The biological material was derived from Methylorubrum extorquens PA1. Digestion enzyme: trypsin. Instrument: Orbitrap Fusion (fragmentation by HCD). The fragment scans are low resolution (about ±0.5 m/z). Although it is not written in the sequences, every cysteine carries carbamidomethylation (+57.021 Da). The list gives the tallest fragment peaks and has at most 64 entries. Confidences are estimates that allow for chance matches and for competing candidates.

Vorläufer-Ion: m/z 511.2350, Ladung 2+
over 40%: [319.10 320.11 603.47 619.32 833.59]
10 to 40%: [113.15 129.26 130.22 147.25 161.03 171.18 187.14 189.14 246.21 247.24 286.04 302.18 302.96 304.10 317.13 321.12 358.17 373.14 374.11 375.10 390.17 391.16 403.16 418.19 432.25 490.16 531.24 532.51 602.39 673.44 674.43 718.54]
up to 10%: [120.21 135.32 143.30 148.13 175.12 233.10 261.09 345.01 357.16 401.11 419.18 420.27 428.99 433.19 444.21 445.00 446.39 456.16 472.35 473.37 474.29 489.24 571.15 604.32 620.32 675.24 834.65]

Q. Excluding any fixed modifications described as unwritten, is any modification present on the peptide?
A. Modifications to report: none.

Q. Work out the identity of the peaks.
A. 175.12 [y1] | 532.51 [y4] | 833.59 [y7] | 189.14 [b2] | 490.16 [b5] | 171.18 [b2-H2O] | 472.35 [b5-H2O] | 161.03 [a2] | 304.10 [b3 or y2] | 403.16 [b4 or y3] | 619.32 [y5 or b6] | 718.54 [y6 or b7] | 834.65 [y7 13C]

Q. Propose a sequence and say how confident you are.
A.
- GMDVSEVER [confident]

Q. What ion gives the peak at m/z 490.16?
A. Peak at m/z 490.16, assigned b5: the first 5 residues (GMDVS), charge 1+.

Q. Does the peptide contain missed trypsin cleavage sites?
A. No site was missed.

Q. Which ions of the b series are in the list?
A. b2 and b5.

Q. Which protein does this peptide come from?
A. Methionine synthase (metH, A0AAX3WM97), residues 1223 to 1231.